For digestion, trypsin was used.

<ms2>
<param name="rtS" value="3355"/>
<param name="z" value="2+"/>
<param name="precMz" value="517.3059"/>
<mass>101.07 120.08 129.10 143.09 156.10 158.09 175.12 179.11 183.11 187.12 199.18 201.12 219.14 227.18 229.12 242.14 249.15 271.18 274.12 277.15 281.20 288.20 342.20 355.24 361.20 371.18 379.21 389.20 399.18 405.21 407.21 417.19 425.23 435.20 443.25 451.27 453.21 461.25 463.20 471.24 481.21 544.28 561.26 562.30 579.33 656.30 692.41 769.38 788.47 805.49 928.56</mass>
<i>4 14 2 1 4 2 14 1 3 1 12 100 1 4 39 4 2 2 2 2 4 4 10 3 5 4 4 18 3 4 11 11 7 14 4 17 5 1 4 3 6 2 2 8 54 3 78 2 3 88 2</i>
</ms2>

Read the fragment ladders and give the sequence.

The 2+ precursor at m/z 517.3059 corresponds to a neutral mass of 1032.597 Da.

y series read C-terminus first; origin at water plus a proton (19.018):
y1 175.12: +156.10 = R
y2 288.20: +113.08 = L/I
y3 451.27: +163.07 = Y
y4 579.33: +128.06 = Q
y5 692.41: +113.08 = L/I
y6 805.49: +113.08 = L/I
Whole peptide (MH+) minus the last y ion: 228.11 = possibly D + L/I, or E + V (order not shown)

b ions read from the N-terminal end; the starting point is a proton (1.007):
b2 229.12: +228.11 = possibly D + L/I, or E + V, or M + P (order not shown)
b3 342.20: +113.08 = L/I

From these steps alone: [228.11]LLQYLR. L is written for L/I.

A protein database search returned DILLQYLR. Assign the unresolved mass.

228.11 Da is DI, whose residues add up to 228.111.
Calculated mass 1032.597 Da; observed 1032.597 Da.

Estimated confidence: 99%
Assignments: y1 +R (175.12); y2 +L (288.20); y3 +Y (451.27); y4 +Q (579.33); y5 +L (692.41); y6 +L (805.49); b2 +DI (229.12); b3 +L (342.20); y1-NH3 (158.09); y2-NH3 (271.18); y4-NH3 (562.30); y6-NH3 (788.47); a2 (201.12); internal IL-CO (199.18); internal IL (227.18); internal YL (277.15); internal LLQ (355.24); internal LQY (405.21); Imm-Q (101.07)